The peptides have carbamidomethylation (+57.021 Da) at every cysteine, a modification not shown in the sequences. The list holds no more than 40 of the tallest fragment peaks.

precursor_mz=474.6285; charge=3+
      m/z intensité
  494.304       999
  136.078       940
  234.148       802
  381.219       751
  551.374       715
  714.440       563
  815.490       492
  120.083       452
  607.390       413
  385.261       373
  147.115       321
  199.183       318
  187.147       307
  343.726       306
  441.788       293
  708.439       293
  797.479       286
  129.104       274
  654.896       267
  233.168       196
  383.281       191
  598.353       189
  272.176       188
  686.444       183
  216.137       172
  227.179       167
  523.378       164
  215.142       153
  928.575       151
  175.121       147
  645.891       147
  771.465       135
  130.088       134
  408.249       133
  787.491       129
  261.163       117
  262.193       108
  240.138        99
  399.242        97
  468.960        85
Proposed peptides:
#1 LLRPAYTILFSK - 99%
Modified residues: none
Calculated mass: 1420.8442 Da
Error: +13.7 ppm
Backbone bonds with an ion: 10 of 11
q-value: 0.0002
Observed mass: 1420.864 Da
Matched peaks: 120.083 [imm F], 129.104 [y1-H2O], 130.088 [y1-NH3], 136.078 [imm Y], 147.115 [y1], 187.147 [int(TI-CO)], 199.183 [a2], 215.142 [int(TI)], 216.137 [y2-H2O], 227.179 [b2], 233.168 [int(LF-CO)], 234.148 [y2], 261.163 [int(LF)], 381.219 [y3], 383.281 [b3], 399.242 [b7-H2O²⁺], 408.249 [b7²⁺], 494.304 [y4], 523.378 [a5], 551.374 [b5], 598.353 [y10²⁺], 607.390 [y5], 645.891 [y11-H2O²⁺], 654.896 [y11²⁺], 686.444 [a6], 708.439 [y6], 714.440 [b6], 787.491 [a7], 797.479 [b7-H2O], 815.490 [b7], 928.575 [b8]

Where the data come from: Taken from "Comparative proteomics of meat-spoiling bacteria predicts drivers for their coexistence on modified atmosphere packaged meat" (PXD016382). The protease here was trypsin. The instrument in this experiment was Q Exactive HF-X; ions were fragmented by HCD.